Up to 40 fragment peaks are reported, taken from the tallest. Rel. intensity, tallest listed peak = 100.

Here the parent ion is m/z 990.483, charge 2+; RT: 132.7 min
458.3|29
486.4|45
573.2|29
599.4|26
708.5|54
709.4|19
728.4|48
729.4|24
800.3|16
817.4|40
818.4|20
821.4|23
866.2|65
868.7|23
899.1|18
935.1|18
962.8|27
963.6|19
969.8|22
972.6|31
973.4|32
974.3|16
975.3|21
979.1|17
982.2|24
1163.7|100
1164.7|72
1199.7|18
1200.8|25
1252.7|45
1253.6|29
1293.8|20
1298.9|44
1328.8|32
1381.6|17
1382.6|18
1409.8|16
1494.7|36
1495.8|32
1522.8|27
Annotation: 486.4 -> y4, 573.2 -> b4, 599.4 -> y5, 728.4 -> y6, 729.4 -> y6+i, 800.3 -> b6-17, 817.4 -> b6, 818.4 -> b6+i, 1163.7 -> y11, 1164.7 -> y11+i, 1252.7 -> b11, 1253.6 -> b11+i, 1381.6 -> b12, 1382.6 -> b12+i, 1494.7 -> b13, 1495.8 -> b13+i
Possible sequences:
#1 [Acetyl]-TENWDEPAPAVELPEIK	90%
Modifications: acetylation on the N-terminus | Chemical formula: C89H134N20O31 | Calculated monoisotopic mass: 1978.9524 Da | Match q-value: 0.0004 | Precursor neutral mass: 1978.951 Da

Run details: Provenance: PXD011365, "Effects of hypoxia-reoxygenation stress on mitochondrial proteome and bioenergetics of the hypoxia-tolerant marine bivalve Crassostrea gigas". Species of origin: Magallana gigas. Recorded for this sample: material: gill mitochondria; extract: phosphoprotein-enriched mitochondrial proteins. enzyme=trypsin. The spectra were recorded with CID fragmentation. MS2 resolution: low (0.5 m/z tolerance).